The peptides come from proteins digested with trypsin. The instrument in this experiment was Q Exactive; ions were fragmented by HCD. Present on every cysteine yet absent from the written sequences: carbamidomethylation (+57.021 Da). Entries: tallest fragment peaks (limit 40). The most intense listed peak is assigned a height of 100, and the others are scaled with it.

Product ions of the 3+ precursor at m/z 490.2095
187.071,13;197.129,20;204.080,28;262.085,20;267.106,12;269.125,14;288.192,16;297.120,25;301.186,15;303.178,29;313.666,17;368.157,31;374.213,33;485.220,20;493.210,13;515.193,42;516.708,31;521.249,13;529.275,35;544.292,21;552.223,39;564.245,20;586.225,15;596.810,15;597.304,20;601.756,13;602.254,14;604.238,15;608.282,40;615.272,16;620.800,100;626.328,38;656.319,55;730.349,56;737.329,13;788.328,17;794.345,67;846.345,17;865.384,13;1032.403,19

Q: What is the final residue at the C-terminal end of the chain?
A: Arginine [R].

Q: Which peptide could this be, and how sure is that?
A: EGGAAM(+15.99)AAGESM(+15.99)AQR [99%]

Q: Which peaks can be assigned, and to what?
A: 187.071 is b2; 297.120 is b4-H2O; 303.178 is y2; 368.157 is b5-H2O; 374.213 is y3; 515.193 is b6-H2O; 521.249 is y4; 586.225 is b7-H2O; 604.238 is b7; 608.282 is y5; 730.349 is y7-CH4SO; 737.329 is y6; 794.345 is y7; 865.384 is y8